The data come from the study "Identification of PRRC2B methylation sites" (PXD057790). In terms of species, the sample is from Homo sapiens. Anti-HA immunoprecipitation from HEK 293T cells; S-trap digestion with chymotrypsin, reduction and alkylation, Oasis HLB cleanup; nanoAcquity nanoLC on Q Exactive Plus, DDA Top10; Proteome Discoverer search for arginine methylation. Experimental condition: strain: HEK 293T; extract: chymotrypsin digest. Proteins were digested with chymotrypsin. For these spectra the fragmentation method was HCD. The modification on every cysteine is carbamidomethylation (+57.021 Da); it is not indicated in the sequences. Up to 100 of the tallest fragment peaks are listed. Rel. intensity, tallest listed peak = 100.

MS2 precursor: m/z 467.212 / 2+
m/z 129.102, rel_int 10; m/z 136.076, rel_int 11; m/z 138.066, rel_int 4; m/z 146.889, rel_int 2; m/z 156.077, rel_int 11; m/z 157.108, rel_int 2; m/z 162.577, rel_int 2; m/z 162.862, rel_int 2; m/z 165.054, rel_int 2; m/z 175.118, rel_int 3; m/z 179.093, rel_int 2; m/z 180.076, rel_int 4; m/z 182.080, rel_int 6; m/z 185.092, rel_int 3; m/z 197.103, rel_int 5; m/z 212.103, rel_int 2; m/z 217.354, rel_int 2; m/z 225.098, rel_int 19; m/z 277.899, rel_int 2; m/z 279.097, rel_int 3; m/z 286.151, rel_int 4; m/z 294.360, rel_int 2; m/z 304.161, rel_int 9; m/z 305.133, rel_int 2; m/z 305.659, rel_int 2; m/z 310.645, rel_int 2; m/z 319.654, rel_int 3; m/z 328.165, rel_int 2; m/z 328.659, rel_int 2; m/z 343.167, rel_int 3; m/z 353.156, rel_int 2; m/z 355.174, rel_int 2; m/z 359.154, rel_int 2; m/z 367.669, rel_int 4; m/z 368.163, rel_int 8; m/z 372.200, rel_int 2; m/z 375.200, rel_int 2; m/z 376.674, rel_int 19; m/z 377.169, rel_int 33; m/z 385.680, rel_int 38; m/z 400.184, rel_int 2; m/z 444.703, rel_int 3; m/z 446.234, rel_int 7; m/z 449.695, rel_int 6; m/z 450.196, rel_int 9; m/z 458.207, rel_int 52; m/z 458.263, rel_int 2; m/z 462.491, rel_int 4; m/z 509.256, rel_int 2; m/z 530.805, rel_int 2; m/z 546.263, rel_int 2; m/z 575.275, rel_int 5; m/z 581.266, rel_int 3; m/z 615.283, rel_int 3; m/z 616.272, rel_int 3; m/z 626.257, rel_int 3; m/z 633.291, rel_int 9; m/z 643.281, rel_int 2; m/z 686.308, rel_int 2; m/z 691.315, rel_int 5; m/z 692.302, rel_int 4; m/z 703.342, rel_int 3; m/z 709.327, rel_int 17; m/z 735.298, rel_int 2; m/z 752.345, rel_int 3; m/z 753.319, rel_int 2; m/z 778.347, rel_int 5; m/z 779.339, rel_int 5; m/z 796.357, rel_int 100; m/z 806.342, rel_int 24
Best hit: HSQRENY, 0.99
Molecular formula: C38H56N14O14; Monoisotopic mass: 932.4100 Da; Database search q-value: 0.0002; Protein's organism: Homo sapiens; Order taken from the database: none
Peak annotations: 182.080: y1, 581.266: y4, 709.327: y5, 796.357: y6, 225.098: b2, 353.156: b3, 509.256: b4, 319.654: b5++, 752.345: b6, 376.674: b6++, 279.097: y2-NH3, 691.315: y5-H2O, 692.302: y5-NH3, 778.347: y6-H2O, 779.339: y6-NH3, 310.645: b5-H2O++, 367.669: b6-H2O++, 368.163: b6-NH3++, 197.103: a2, 458.207: prec-H2O++, 286.151: int RE, 372.200: int SQR, 136.076: Y immonium